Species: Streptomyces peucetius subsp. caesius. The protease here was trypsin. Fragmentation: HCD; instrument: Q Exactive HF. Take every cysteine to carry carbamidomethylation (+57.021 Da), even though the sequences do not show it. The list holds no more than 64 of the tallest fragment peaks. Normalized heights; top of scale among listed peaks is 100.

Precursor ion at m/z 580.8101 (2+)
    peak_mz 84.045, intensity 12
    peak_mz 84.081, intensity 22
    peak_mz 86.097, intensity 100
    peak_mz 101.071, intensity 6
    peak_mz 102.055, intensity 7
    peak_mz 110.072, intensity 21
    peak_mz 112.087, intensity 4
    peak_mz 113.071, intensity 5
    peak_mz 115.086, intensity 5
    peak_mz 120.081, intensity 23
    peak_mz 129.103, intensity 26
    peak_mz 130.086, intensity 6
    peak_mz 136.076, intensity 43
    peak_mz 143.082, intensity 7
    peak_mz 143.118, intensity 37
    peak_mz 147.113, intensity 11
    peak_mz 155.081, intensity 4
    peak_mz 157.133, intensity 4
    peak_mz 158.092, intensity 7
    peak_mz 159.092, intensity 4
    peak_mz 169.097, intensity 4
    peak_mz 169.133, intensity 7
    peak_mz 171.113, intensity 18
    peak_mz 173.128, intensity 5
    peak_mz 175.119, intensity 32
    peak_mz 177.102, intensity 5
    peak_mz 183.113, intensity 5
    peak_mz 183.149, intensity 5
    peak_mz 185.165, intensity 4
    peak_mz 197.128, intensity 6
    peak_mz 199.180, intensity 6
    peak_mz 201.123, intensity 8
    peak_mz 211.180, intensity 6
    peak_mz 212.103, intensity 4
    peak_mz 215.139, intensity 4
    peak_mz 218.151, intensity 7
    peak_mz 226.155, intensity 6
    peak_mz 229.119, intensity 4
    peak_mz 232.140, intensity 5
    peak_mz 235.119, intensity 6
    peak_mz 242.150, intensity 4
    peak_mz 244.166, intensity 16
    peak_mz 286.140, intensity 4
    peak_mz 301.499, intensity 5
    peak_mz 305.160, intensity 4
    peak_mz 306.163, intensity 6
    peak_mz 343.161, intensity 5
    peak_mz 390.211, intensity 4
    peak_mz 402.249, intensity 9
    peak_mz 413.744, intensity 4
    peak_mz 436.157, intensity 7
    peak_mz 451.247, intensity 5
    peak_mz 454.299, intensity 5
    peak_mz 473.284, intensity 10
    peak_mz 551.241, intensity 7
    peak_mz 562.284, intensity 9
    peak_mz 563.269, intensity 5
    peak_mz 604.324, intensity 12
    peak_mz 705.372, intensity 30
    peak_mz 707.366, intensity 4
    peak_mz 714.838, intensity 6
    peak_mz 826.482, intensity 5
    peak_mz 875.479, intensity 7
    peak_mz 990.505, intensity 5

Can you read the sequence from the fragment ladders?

For the precursor at m/z 580.8101 in charge state 2+, the neutral mass is 1159.606 Da.

y series, reading in from the C-terminus, initial value water plus a proton (19.018):
y1 175.119: +156.101 = R
y2 232.140: +57.021 = G
y4 402.249: +170.109 = perhaps A + V, or G + L/I (order unknown)
y5 473.284: +71.035 = A
y6 604.324: +131.040 = M
y7 705.372: +101.048 = T
y9 875.479: +170.107 = perhaps A + V, or G + L/I (order unknown)
y10 990.505: +115.026 = D
Step from the final y ion to the whole peptide (MH+): 170.11 = perhaps A + V, or G + L/I (order unknown)

b series read N-terminus first; origin at a proton (1.007):
b2 171.113: +170.106 = perhaps A + V, or G + L/I (order unknown)
b3 286.140: +115.027 = D
b4 343.161: +57.021 = G

Between the cleavages of b 343.161 and y 705.372, by the precursor mass: 113.09 = L/I

So far the sequence reads [gap 170.106]DGLTMA[gap 170.109]GR, with masses in place of the unread parts. L is written for L/I.

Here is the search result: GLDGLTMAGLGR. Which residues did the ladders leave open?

The gap of 170.106 is GL, calculated 170.106.
The gap of 170.109 is GL, calculated 170.106.
Calculated mass 1159.602 Da; observed 1159.606 Da.

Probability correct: 99%
Interpreted peaks: [(86.097, "Imm-L/I"), (143.118, "a2"), (175.119, "y1"), (705.372, "y7"), (171.113, "b2"), (604.324, "y6"), (473.284, "y5"), (402.249, "y4"), (201.123, "int. LD-CO"), (875.479, "y9"), (158.092, "y1-NH3"), (197.128, "int. LT-H2O"), (343.161, "b4"), (990.505, "y10"), (232.140, "y2"), (229.119, "int. LD"), (112.087, "Imm-R-NH3"), (286.140, "b3"), (215.139, "int. LT"), (242.150, "int. AGL")]